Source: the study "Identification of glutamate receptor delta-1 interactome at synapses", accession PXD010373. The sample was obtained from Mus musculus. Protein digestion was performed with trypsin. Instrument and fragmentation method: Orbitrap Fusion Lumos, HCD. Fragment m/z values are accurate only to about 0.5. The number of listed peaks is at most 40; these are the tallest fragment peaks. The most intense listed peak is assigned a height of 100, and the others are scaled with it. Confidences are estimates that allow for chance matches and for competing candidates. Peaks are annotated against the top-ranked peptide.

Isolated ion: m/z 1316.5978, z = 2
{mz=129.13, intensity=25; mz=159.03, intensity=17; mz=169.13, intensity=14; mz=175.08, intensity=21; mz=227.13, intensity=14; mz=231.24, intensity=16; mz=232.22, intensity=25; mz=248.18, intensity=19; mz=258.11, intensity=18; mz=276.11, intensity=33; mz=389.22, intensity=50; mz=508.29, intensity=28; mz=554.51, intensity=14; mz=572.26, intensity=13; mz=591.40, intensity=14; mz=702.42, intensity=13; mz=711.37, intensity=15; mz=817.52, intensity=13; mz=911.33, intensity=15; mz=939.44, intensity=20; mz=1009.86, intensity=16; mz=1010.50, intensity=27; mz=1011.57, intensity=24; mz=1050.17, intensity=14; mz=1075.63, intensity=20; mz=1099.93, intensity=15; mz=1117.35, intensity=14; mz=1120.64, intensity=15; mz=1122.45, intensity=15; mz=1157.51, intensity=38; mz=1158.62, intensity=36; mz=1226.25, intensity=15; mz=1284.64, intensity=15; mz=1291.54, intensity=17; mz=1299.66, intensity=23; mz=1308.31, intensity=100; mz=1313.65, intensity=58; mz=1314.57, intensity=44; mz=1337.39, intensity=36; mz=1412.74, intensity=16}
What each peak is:
y1: 175.08
y2: 232.22
a2: 248.18
b2-H2O: 258.11
b2: 276.11
b3: 389.22
y4: 508.29
b5-NH3: 572.26
b6-H2O: 702.42
y8: 939.44
y9: 1010.50
b9-NH3: 1075.63
y20++: 1122.45
y10: 1157.51
y12: 1313.65
y12 13C: 1314.57
y13: 1412.74
Sequence: QFLISMENEQVGVFANDSDFEGR [90%]
Mods: none | Chemical formula: C114H170N30O40S | Theoretical neutral mass: 2631.1911 Da | Precursor error: -3.8 ppm | Share of listed intensity explained: 48% | Bonds covered: 10 of 22 | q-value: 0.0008 | Order not shown by the fragments: Q1-F2, I4-Q10, G12-V13, N16-D19, F20-E21